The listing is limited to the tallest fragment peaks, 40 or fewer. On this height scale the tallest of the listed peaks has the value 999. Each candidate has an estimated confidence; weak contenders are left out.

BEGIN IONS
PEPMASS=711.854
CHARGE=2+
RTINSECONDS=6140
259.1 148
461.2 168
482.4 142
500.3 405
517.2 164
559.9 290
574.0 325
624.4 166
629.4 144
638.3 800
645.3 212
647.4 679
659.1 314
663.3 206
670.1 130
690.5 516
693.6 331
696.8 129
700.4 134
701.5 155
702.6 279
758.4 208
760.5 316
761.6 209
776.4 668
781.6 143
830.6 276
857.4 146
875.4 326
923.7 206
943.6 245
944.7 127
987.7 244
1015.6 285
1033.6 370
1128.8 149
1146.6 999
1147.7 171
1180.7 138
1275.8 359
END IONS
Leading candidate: EIEQYIKELEE [confident, 99%]
Modified residues: none; Molecular formula: C63H99N13O24; Monoisotopic mass: 1421.6926 Da; Share of listed intensity explained: 61%; Bonds covered: 7 of 10; Protein's organism: Staphylococcus aureus; Measured neutral mass: 1421.693 Da; Order not shown by the fragments: E1-I2, E3-Q4, K7-E8
Assignments: 259.1 = y2-H2O, 482.4 = b4-H2O, 500.3 = b4, 517.2 = b8++ or y8-H2O++, 574.0 = b9++, 629.4 = y5-H2O, 638.3 = b10++ or y10-H2O++, 645.3 = b5-H2O, 647.4 = y5, 663.3 = b5, 758.4 = b6-H2O, 760.5 = y6, 776.4 = b6, 923.7 = y7, 1015.6 = b8-H2O, 1033.6 = b8, 1146.6 = b9, 1147.7 = b9 iso1, 1180.7 = y9, 1275.8 = b10

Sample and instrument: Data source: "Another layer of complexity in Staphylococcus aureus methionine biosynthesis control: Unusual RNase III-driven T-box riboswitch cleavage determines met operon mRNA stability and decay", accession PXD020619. The sample analysed here came from Staphylococcus aureus subsp. aureus str. Newman. The proteins had been digested by trypsin. For these spectra the fragmentation method was CID. Fragments were measured at unit resolution, so match them within 0.5 m/z.